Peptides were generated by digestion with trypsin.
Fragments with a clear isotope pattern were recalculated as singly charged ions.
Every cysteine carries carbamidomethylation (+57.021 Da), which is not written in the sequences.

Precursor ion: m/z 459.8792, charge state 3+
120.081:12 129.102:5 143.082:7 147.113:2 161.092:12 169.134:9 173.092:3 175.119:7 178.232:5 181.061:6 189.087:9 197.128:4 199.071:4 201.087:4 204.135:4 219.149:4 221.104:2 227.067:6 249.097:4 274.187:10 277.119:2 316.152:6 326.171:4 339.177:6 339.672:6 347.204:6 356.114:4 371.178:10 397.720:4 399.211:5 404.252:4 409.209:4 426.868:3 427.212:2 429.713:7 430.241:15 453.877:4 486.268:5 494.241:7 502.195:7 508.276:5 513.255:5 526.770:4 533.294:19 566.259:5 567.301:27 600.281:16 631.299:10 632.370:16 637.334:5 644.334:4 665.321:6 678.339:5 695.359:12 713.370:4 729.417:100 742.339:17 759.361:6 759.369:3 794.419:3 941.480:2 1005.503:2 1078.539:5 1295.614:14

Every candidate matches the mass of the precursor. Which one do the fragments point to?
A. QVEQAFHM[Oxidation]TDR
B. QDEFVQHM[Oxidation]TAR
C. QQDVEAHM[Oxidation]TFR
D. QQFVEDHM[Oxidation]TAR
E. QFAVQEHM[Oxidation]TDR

The answer is B. Looking at matched b and y ions, we get 1 for A, 8 for B, 1 for C, 5 for D and 1 for E.

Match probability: 0.99
Peaks accounted for:
567.301 → y(5)-CH4SO
742.339 → y(6)-NH3
430.241 → y(4)-CH4SO
120.081 → F immonium
695.359 → y(6)-CH4SO
631.299 → y(5)
371.178 → y(6)-H2O(2+)
494.241 → y(4)
175.119 → y(1)
429.713 → y(7)(2+)
502.195 → b(4)-H2O
316.152 → y(5)(2+)
347.204 → y(3)
227.067 → b(2)-NH3
759.361 → y(6)
397.720 → y(7)-CH4SO(2+)
453.877 → precursor-H2O(3+)
356.114 → b(3)-NH3
1005.503 → y(8)